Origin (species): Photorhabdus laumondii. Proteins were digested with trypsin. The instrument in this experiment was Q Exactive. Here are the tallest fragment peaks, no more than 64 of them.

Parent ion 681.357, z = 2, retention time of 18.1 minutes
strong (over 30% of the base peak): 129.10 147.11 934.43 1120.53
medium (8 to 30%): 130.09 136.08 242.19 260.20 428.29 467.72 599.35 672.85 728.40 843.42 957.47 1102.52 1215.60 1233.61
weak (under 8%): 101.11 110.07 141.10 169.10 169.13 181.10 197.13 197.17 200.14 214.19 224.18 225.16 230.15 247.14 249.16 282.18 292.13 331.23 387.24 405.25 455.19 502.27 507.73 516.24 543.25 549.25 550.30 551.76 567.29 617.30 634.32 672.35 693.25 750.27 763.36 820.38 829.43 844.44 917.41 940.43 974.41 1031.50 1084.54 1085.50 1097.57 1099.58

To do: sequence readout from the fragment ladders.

For the precursor at m/z 681.357 in charge state 2+, the neutral mass is 1360.699 Da.

Here is the y series, read from the C-terminus and starting from water plus a proton (19.018):
y1 147.11: +128.09 = K
y2 260.20: +113.09 = L/I
y3 331.23: +71.03 = A
y4 428.29: +97.06 = P
y6 599.35: +171.06 = a gap that could be G + N
y7 728.40: +129.05 = E
y8 843.42: +115.02 = D
y9 957.47: +114.05 = N
y10 1120.53: +163.06 = Y
y11 1233.61: +113.08 = L/I
Gap from the last y ion to MH+: 128.10 = K

From a start of one proton (1.007), the b ions read from the N-terminal end:
b2 242.19: +241.18 = a gap that could be K + L/I
b3 405.25: +163.06 = Y
b5 634.32: +229.07 = a gap that could be D + N
b6 763.36: +129.04 = E
b7 820.38: +57.02 = G
b8 934.43: +114.05 = N
b10 1102.52: +168.09 = a gap that could be A + P
b11 1215.60: +113.08 = L/I
Between the last b ion and the whole peptide (MH+ - H2O): 128.10 = K

Sequence matched: KLYNDEGNPAIK (theoretical mass 1360.699 Da). The masses do not tell L from I, so that choice is not read from the ladders.

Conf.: firm
Peak annotations:
* 101.11 = a(1)+
* 129.10 = y(1)-H2O+
* 130.09 = y(1)-NH3+
* 136.08 = imm. Y
* 141.10 = PA-CO internal
* 147.11 = y(1)+
* 169.10 = PA internal
* 214.19 = a(2)+
* 224.18 = b(2)-H2O+
* 225.16 = b(2)-NH3+
* 242.19 = b(2)+
* 260.20 = y(2)+
* 282.18 = PAI internal
* 331.23 = y(3)+
* 387.24 = b(3)-H2O+
* 405.25 = b(3)+
* 428.29 = y(4)+
* 467.72 = b(8)++
* 502.27 = b(4)-NH3+
* 507.73 = b(9)-NH3++
* 516.24 = b(9)++
* 543.25 = b(10)-NH3++
* 551.76 = b(10)++
* 599.35 = y(6)+
* 634.32 = b(5)+
* 672.35 = precursor-H2O++
* 672.85 = precursor-NH3++
* 728.40 = y(7)+
* 763.36 = b(6)+
* 820.38 = b(7)+
* 843.42 = y(8)+
* 844.44 = y(8)+ isotope
* 917.41 = b(8)-NH3+
* 934.43 = b(8)+
* 940.43 = y(9)-NH3+
* 957.47 = y(9)+
* 1085.50 = b(10)-NH3+
* 1102.52 = b(10)+
* 1120.53 = y(10)+
* 1215.60 = b(11)+
* 1233.61 = y(11)+